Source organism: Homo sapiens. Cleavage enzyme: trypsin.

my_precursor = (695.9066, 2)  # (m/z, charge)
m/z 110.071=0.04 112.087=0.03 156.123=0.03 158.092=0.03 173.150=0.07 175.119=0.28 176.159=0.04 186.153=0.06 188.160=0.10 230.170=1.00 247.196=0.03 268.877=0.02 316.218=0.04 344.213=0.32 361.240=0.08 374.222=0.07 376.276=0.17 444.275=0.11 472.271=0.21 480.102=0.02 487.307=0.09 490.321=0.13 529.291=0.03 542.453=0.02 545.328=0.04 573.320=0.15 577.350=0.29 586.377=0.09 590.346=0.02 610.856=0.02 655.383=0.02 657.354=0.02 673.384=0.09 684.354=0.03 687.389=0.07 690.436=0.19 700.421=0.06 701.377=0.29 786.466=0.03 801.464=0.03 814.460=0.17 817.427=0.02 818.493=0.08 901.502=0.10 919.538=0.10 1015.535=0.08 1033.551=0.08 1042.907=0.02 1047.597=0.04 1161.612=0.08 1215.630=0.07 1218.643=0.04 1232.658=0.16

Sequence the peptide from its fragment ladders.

Precursor: m/z 695.9066; charge: 2+; neutral mass: 1389.799 Da.

For the y series, read from the C-terminus and start from water plus a proton (19.018):
y1 376.276: +357.258 = K(+229.16)
y2 490.321: +114.045 = N
y3 577.350: +87.029 = S
y4 690.436: +113.086 = L/I
y5 818.493: +128.057 = Q
y6 919.538: +101.045 = T
y7 1047.597: +128.059 = Q
From the final y ion to the full peptide (MH+): 343.21 = N with the terminal +229.16

b series, N-terminal end first, starting from the mass of a proton (1.007):
b1 344.213: +343.206 = N with the terminal +229.16
b2 472.271: +128.058 = Q
b3 573.320: +101.049 = T
b4 701.377: +128.057 = Q
b5 814.460: +113.083 = L/I
b6 901.502: +87.042 = S
b7 1015.535: +114.033 = N
Last b ion to whole peptide (MH+, less water): 357.26 = K(+229.16)

Peptide match [TMT6plex]-NQTQLSNK[TMT6plex]; calc. mass 1389.798 Da. Telling L from I takes more than these masses.

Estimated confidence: 0.99
Fragment matches: intact tag (230.170), a1 (316.218), b1 (344.213), y1 (376.276), a2 (444.275), b2 (472.271), y2 (490.321), a3 (545.328), b3 (573.320), y3 (577.350), a4 (673.384), b4-NH3 (684.354), p-NH3^2+ (687.389), y4 (690.436), b4 (701.377), a5 (786.466), y5-NH3 (801.464), b5 (814.460), y5 (818.493), b6 (901.502), y6 (919.538), b7 (1015.535), y7 (1047.597)